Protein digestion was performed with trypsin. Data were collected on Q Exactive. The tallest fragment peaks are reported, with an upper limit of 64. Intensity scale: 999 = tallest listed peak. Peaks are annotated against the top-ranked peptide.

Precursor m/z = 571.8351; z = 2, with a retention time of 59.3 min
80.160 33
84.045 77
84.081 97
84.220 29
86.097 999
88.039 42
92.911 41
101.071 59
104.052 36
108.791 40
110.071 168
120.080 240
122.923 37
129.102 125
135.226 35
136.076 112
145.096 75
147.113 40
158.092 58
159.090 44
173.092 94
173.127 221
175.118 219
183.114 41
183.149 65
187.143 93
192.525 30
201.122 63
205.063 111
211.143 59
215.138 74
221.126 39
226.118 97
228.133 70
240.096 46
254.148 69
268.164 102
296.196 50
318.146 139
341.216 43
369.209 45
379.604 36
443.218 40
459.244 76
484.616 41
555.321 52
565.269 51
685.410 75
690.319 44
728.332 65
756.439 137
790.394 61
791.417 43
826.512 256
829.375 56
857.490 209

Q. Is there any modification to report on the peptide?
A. No reportable modification.

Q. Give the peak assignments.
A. 175.118 is y1 | 459.244 is y3 | 685.410 is y5 | 756.439 is y6 | 857.490 is y7 | 173.092 is b2 | 158.092 is y1-NH3 | 268.164 is b3-H2O | 369.209 is b4-H2O | 145.096 is a2 | 187.143 is TL-CO internal | 215.138 is TL internal | 86.097 is immonium L/I | 110.071 is immonium H | 120.080 is immonium F

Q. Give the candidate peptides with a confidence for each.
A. ATLTALIHFR
Certainty: 0.99
Other contenders: none